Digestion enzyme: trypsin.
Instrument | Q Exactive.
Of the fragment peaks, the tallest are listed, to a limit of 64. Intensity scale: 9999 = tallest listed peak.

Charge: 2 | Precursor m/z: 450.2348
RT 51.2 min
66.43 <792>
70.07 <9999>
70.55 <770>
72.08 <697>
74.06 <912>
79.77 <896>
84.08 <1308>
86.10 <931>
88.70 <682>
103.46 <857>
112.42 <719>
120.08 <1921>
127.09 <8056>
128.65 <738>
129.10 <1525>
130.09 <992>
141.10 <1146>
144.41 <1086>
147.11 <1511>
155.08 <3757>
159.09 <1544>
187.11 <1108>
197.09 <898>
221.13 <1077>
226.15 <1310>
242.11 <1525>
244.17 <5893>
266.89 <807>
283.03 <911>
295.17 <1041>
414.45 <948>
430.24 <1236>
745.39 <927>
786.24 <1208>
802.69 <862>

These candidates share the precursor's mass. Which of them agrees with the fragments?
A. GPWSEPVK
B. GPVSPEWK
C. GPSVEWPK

Pick C, GPSVEWPK. Matched b and y ions by option: 3 for A, 3 for B and 6 for C.

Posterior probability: 99%
Fragment ions:
147.11 y1 +K
244.17 y2 +P
430.24 y3 +W
745.39 y6 +SVE
155.08 b2 +GP
242.11 b3 +S
129.10 y1-H2O
130.09 y1-NH3
226.15 y2-H2O
127.09 a2
187.11 int(SV)
70.07 imm. P
84.08 imm. K-NH3
159.09 imm. W